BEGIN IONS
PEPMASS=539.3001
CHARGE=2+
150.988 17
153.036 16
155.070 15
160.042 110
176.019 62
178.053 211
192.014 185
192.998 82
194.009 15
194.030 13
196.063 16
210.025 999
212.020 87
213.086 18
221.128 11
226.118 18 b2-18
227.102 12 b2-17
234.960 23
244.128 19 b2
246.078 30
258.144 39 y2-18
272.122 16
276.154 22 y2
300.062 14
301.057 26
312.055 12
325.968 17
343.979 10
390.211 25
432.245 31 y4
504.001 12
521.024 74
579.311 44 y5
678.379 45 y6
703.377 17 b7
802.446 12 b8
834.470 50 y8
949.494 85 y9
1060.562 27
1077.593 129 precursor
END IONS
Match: KDGVVFGVEK (prob. 0.90)
Modifications: none | Molecular formula: C49H80N12O15 | Error: -0.9 ppm | Bonds covered: 7 of 9 | Measured neutral mass: 1076.586 Da | Specificity: one end was not made by the enzyme | Order not shown by the fragments: G3-V4, E9-K10

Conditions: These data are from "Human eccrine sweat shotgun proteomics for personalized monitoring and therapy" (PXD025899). Species of origin: Homo sapiens. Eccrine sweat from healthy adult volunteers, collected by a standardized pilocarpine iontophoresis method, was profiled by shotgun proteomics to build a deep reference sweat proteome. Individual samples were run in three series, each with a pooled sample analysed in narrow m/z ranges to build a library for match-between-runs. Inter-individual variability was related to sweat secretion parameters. Sample details: material: eccrine sweat; clinical group: healthy. Proteins were cut into peptides with trypsin. The measurements were made on Q Exactive Plus. The software merged each recognised isotope cluster into one peak at charge 1.